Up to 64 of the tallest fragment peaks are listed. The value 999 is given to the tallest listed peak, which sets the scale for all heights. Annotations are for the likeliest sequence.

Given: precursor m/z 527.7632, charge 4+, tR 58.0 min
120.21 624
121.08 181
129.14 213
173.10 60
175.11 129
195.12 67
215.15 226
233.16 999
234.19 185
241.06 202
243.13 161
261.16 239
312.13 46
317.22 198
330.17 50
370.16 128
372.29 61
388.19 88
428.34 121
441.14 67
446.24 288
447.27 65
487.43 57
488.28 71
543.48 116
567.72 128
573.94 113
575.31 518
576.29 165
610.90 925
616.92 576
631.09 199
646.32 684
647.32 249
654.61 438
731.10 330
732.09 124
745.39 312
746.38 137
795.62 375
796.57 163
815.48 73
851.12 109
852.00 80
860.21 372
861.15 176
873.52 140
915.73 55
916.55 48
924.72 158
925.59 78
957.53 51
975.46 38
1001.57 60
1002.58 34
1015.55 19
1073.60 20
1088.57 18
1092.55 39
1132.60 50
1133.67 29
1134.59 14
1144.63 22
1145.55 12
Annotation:
a2 233.16
y6 646.32
imm F 120.21
y16^3 616.92
y5 575.31
y17^3 654.61
y14^2 795.62
y15^2 860.21
y13^2 731.10
y7 745.39
y4 446.24
y6 M+1 647.32
b2 261.16
y11^2 631.09
y3 317.22
y5 M+1 576.29
b2-H2O 243.13
y16^2 924.72
y8 873.52
y7 M+1 746.38
y1 175.11
y15^3 573.94
y15-H2O^2 851.12
y4 M+1 447.27
y9 1001.57
y10 1132.60
y9 M+1 1002.58
y10 M+1 1133.67
Plausible peptides: {"FLEEEAEKMKQVAEEAAR": "very strong"}
Modified residues: none
Elemental formula: C90H146N24O32S
Monoisotopic mass: 2107.0256 Da
Error: -0.9 ppm
Backbone bonds with an ion: 15 of 17
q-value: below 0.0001
From protein: Plectin (Plec, Q9QXS1)
Protein's organism: Mus musculus
Residues the ladder does not order: A6-E7

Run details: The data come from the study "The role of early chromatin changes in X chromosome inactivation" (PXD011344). organism=Mus musculus. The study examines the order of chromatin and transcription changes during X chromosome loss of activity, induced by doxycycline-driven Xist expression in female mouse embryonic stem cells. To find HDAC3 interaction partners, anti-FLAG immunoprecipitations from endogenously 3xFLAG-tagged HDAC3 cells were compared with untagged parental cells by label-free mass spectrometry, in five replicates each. Experimental condition: strain: TX1072 female embryonic stem cell line or derived clone; material: embryonic stem cell nuclear extract; extract: anti-FLAG immunoprecipitation, on-bead digest. Proteins were digested with trypsin. Fragment spectra were generated by HCD and measured on Orbitrap Fusion. Low-resolution MS/MS; allow 0.5 m/z on fragment masses.